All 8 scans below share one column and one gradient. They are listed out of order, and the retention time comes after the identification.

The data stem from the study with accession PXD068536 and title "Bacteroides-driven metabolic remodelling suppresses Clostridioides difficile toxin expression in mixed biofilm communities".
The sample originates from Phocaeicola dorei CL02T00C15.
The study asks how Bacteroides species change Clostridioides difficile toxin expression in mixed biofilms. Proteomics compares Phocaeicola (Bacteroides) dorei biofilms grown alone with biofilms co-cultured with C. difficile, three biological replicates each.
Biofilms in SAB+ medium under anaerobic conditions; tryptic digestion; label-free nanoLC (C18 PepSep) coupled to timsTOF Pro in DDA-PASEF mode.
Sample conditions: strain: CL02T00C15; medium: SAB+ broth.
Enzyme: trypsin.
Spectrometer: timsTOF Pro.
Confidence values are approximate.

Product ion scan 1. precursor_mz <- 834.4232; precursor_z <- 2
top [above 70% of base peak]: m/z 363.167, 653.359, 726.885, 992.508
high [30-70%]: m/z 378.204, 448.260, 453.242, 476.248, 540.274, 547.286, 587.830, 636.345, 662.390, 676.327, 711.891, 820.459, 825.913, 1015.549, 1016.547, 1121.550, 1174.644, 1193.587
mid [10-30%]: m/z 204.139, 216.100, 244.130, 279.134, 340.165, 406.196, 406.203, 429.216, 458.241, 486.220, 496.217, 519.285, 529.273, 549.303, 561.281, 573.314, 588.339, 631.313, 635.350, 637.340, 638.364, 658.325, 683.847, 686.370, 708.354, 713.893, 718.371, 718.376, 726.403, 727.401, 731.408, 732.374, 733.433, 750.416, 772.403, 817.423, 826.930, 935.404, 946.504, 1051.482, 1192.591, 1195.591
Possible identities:
* TNFLAEGDSALTMIGK | very high, 99%
Matched peaks: 216.100 b2+; 363.167 b3+; 448.260 y4+; 458.241 b4-H2O+; 476.248 b4+; 529.273 b5-H2O+; 547.286 b5+; 549.303 y5+; 561.281 y11++; 658.325 b6-H2O+; 662.390 y6+; 676.327 b6+; 718.371 y14-NH3++; 726.885 y14++; 733.433 y7+; 820.459 y8+; 825.913 precursor-NH3++; 935.404 b9+; 992.508 y10+; 1121.550 y11+; 1192.591 y12+
Recorded at 50.5 min

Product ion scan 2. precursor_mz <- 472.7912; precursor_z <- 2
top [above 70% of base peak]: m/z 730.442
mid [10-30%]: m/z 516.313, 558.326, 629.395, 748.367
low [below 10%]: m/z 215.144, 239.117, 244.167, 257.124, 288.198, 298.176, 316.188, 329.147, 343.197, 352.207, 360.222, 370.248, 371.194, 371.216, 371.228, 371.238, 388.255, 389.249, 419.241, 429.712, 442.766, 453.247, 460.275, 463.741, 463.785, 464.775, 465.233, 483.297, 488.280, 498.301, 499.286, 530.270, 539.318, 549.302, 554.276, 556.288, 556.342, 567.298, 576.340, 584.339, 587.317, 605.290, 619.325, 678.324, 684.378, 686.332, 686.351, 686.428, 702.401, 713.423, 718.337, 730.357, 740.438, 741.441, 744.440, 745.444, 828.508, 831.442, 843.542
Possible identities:
* TITIQQIK | very high, 99%
Matched peaks: 257.124 internal QQ; 298.176 b3-H2O+; 316.188 b3+; 343.197 internal TIQ; 371.228 y3-NH3+; 388.255 y3+; 463.785 precursor-H2O++; 498.301 y4-H2O+; 499.286 y4-NH3+; 516.313 y4+; 539.318 b5-H2O+; 629.395 y5+; 713.423 y6-NH3+; 730.442 y6+; 843.542 y7+
Recorded at 33.6 min

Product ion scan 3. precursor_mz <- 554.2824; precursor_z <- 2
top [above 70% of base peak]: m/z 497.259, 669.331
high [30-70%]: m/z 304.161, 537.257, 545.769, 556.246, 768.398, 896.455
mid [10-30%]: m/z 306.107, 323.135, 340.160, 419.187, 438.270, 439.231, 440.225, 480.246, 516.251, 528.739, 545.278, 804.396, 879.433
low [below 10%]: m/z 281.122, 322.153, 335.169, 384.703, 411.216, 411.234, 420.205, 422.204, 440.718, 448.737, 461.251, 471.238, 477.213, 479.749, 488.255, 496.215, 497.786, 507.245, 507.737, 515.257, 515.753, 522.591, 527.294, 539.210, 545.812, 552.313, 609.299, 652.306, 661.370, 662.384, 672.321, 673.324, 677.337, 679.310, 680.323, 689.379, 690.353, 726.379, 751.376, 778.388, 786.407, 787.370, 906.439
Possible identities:
* NPQVLHDER | very high, 99%
Matched peaks: 304.161 y2+; 322.153 b3-H2O+; 323.135 b3-NH3+; 335.169 y5++; 340.160 b3+; 384.703 y6++; 411.234 a4+; 419.187 y3+; 422.204 b4-NH3+; 438.270 internal PQVL; 439.231 b4+; 448.737 y7++; 488.255 y8-H2O++; 497.259 y8++; 545.278 precursor-H2O++; 545.769 precursor-NH3++; 552.313 b5+; 556.246 y4+; 652.306 y5-NH3+; 669.331 y5+; 690.353 internal PQVLHD; 751.376 y6-NH3+; 768.398 y6+; 787.370 b7-NH3+; 804.396 b7+; 879.433 y7-NH3+; 896.455 y7+
Recorded at 19.8 min

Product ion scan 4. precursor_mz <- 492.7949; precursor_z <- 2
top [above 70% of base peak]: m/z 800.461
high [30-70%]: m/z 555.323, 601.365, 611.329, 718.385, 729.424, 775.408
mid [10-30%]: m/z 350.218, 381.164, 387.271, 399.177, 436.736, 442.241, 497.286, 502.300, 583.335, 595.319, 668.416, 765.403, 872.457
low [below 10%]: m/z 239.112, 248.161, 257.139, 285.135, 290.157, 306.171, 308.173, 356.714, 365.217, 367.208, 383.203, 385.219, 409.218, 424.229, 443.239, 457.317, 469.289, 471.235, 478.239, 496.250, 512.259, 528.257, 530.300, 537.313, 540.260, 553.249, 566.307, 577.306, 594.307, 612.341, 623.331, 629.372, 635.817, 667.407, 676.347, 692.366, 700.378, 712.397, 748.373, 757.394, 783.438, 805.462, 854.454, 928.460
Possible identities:
* AIAQVDIVR | very high, 99%
Matched peaks: 365.217 y6++; 387.271 y3+; 502.300 y4+; 601.365 y5+; 712.397 y6-NH3+; 729.424 y6+; 783.438 y7-NH3+; 800.461 y7+
Recorded at 35.0 min

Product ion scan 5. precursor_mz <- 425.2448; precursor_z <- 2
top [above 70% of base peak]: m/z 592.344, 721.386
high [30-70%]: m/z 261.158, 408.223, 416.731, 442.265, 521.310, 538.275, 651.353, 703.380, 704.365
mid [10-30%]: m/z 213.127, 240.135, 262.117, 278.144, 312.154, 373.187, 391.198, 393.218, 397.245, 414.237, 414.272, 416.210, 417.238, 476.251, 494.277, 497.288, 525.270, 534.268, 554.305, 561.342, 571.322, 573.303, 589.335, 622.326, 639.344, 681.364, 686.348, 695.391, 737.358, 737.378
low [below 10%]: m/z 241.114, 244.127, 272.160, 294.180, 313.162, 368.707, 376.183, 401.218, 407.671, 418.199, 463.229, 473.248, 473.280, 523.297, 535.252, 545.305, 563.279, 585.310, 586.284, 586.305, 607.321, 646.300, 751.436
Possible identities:
* KEAIFNK | very high, 99%
Matched peaks: 213.127 b4-NH3++; 240.135 b2-H2O+; 241.114 b2-NH3+; 244.127 y2-NH3+; 261.158 y2+; 262.117 internal FN; 312.154 b3-NH3+; 391.198 y3-NH3+; 408.223 y3+; 414.272 a4+; 416.731 precursor-NH3++; 442.265 b4+; 521.310 y4+; 561.342 a5+; 571.322 b5-H2O+; 589.335 b5+; 592.344 y5+; 686.348 b6-NH3+; 703.380 b6+; 704.365 y6-NH3+; 721.386 y6+
Recorded at 21.5 min

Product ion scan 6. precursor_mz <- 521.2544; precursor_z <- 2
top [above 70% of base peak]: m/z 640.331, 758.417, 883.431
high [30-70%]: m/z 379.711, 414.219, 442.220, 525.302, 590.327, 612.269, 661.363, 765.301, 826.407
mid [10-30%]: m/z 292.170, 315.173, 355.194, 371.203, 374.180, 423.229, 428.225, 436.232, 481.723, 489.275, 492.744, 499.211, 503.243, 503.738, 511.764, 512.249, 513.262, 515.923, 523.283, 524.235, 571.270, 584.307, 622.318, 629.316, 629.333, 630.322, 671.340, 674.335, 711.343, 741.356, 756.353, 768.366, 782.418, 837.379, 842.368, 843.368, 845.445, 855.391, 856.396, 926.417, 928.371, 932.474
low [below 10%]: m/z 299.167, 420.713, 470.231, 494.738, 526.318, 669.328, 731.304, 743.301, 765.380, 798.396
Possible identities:
* GTGWDSYKK | very high, 99%
Matched peaks: 442.220 y7++; 492.744 y8++; 512.249 precursor-H2O++; 525.302 y4+; 622.318 y5-H2O+; 640.331 y5+; 826.407 y6+; 883.431 y7+
Recorded at 24.0 min

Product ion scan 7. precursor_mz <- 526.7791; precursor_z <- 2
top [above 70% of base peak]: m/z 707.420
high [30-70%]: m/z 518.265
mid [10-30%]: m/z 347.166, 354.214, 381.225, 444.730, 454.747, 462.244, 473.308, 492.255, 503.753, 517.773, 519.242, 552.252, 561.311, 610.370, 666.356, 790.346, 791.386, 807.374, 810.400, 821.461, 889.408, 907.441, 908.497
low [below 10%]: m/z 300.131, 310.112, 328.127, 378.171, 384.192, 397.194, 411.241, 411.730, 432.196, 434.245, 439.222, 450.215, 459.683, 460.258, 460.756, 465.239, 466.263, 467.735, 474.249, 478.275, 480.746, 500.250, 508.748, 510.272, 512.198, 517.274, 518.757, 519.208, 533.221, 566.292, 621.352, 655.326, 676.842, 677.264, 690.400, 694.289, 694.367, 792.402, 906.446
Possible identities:
* GSSNPHNLVK | very high, 99%
Matched peaks: 328.127 b4-H2O+; 354.214 y6++; 411.241 y7++; 454.747 y8++; 462.244 internal PHNL; 473.308 y4+; 517.773 precursor-H2O++; 518.265 precursor-NH3++; 561.311 internal PHNLV; 610.370 y5+; 677.264 b7-NH3+; 690.400 y6-NH3+; 694.289 b7+; 707.420 y6+; 790.346 b8-NH3+; 807.374 b8+; 821.461 y7+; 889.408 b9-NH3+; 906.446 b9+; 908.497 y8+
Recorded at 18.4 min

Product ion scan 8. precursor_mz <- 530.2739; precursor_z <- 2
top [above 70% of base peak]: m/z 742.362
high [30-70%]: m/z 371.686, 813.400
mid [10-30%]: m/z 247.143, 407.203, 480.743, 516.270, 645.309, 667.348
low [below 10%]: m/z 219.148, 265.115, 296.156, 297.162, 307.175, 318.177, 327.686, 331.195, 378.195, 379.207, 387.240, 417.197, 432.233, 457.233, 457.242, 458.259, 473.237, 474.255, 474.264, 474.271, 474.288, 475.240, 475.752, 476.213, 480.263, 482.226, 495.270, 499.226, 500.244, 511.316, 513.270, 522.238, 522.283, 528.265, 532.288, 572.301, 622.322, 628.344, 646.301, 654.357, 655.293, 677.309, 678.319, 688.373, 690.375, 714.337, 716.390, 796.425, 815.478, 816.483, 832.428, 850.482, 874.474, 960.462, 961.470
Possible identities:
* VFAPEHGFR | very high, 99%
Matched peaks: 219.148 a2+; 247.143 b2+; 318.177 b3+; 371.686 y6++; 379.207 y3+; 407.203 y7++; 480.743 y8++; 516.270 y4+; 645.309 y5+; 742.362 y6+; 813.400 y7+; 960.462 y8+; 961.470 y8+ M+1
Recorded at 29.8 min